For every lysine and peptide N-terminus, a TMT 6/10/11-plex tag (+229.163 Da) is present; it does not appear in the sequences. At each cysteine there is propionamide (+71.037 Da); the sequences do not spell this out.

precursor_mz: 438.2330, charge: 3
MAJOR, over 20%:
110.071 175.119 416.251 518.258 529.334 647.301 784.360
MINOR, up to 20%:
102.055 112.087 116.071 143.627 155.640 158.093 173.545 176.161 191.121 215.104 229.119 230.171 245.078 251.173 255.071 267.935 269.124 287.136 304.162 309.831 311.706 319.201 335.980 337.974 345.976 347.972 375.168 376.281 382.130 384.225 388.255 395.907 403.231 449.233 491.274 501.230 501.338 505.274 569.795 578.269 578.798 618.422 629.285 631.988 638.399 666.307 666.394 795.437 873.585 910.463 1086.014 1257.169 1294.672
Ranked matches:
#1 WIHEDVER 99%
PTMs: only the fixed ones | Chemical formula: C56[13C]4H90N15[15N]O17 | Share of listed intensity explained: 87% | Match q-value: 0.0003 | Source protein: Calumenin (Calu, O35887) | Species: Mus musculus | Observed mass: 1311.677 Da
Fragment ions:
102.055,imm(E)
110.071,imm(H)
112.087,imm(R-NH3)
158.093,y1-NH3
175.119,y1
215.104,DV internal
229.119,VE internal
230.171,tag ion
245.078,ED internal
287.136,y2-NH3
304.162,y2
388.255,a1
403.231,y3
416.251,b1
501.230,y4-NH3
501.338,a2
505.274,b6++
518.258,y4
529.334,b2
569.795,b7++
629.285,y5-H2O
638.399,a3
647.301,y5
666.394,b3
784.360,y6
795.437,b4
910.463,b5

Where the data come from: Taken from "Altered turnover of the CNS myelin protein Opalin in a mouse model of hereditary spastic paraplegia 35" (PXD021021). Source organism: Mus musculus. Peptides were produced with trypsin as the protease. MS used: LTQ Orbitrap Velos. Charge deconvolution was applied to those fragments whose charge was readable.